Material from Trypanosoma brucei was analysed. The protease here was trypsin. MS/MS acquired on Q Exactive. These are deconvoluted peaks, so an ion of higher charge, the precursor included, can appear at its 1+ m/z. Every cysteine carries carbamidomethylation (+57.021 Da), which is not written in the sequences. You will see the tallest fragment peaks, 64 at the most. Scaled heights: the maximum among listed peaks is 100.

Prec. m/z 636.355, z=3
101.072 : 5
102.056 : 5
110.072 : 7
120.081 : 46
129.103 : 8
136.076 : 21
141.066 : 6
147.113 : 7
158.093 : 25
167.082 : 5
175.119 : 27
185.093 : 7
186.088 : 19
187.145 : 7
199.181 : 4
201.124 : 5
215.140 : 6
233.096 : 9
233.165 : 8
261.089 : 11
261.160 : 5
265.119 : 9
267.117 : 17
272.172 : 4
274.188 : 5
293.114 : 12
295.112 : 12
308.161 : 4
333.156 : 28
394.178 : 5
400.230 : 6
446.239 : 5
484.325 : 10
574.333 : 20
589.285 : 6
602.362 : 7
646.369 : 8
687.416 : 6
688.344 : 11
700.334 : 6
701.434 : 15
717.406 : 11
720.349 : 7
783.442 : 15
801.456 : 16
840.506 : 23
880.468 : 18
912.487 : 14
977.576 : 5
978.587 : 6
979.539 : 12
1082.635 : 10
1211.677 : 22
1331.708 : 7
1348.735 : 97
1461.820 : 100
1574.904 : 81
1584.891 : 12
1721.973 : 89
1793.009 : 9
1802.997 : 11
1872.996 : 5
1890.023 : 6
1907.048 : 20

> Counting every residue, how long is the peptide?
16 residues in total.

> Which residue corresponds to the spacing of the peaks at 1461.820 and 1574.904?
Taking the difference yields 113.084, in agreement with leucine or isoleucine (L/I), residue mass 113.084.

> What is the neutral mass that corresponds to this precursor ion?
1906.043 Da; that is (m/z − 1.00728) times 3.

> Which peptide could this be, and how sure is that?
NAFLLHELEAREPLVR
Estimated probability: 0.99

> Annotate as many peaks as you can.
{"102.06": "Imm-E", "110.07": "Imm-H", "120.08": "Imm-F", "158.09": "a2", "175.12": "y1", "186.09": "b2", "233.17": "internal FL-CO", "261.16": "internal FL", "274.19": "y2", "333.16": "b3", "446.24": "b4", "484.33": "y4", "840.51": "y7", "1082.64": "y9", "1211.68": "y10", "1331.71": "y11-NH3", "1348.74": "y11", "1461.82": "y12", "1574.90": "y13", "1721.97": "y14", "1793.01": "y15", "1907.05": "precursor"}

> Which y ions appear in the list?
y1, y2, y4, y7, y9, y10, y11, y12, y13, y14 and y15.

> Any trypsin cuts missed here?
The peptide has 1, after R11.